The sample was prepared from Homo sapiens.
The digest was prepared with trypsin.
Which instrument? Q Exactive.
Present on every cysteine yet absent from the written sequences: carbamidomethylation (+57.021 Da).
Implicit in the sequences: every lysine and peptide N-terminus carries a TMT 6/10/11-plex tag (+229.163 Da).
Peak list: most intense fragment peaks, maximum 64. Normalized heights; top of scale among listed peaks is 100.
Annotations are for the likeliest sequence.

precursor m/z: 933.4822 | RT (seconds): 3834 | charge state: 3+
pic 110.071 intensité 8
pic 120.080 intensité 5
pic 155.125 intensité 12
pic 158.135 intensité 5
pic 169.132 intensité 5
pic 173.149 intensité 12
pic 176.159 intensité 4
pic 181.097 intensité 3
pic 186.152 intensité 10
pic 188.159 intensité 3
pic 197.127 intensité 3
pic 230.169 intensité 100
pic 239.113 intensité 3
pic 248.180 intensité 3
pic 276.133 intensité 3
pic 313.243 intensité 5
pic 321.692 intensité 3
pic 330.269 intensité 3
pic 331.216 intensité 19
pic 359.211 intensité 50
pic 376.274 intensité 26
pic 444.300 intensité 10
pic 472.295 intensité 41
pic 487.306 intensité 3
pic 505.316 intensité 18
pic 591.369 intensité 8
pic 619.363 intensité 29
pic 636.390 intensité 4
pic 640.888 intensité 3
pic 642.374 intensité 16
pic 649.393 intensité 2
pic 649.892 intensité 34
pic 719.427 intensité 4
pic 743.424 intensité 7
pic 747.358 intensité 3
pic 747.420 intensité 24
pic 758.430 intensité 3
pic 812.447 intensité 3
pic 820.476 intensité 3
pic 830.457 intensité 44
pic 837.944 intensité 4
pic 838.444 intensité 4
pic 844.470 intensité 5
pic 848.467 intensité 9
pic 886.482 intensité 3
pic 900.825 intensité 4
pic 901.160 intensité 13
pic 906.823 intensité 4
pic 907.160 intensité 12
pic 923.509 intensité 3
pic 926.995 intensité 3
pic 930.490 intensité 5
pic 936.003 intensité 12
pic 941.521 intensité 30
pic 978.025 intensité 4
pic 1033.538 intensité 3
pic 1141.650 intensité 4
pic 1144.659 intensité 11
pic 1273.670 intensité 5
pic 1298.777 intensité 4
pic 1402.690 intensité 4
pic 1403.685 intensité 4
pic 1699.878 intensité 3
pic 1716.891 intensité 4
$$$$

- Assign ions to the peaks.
  y1+ +K (376.274) | y2+ +E (505.316) | y3+ +H (642.374) | y3++ (321.692) | y4+ +T (743.424) | y5+ +T (844.470) | y6+ +P (941.521) | y7+ +K (1298.777) | y7++ (649.892) | y10++ +CTD (837.944) | y12++ +PV (936.003) | b1+ +E (359.211) | b2+ +L (472.295) | b3+ +F (619.363) | b4+ +Q (747.420) | y2-H2O+ (487.306) | y6-H2O+ (923.509) | y7-H2O++ (640.888) | y12-H2O++ (926.995) | b5-H3PO4+ (830.457) | b10-H3PO4+ (1402.690) | a1+ (331.216) | a2+ (444.300) | a3+ (591.369) | a4+ (719.427) | p-H3PO4+++ (900.825) | int PV-CO (169.132) | int PV (197.127) | int TH (239.113) | int FQ (276.133) | int PVCTDK (930.490) | imm. H (110.071) | imm. F (120.080) | tag ion (230.169) | y10++ 13C (838.444) | p-H3PO4+++ 13C (901.160) | b10-H3PO4+ 13C (1403.685)

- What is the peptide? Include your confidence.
  ELFQT[Phospho]PVCTDKPTTHEK
Probability: 95%
Not ruled out: none close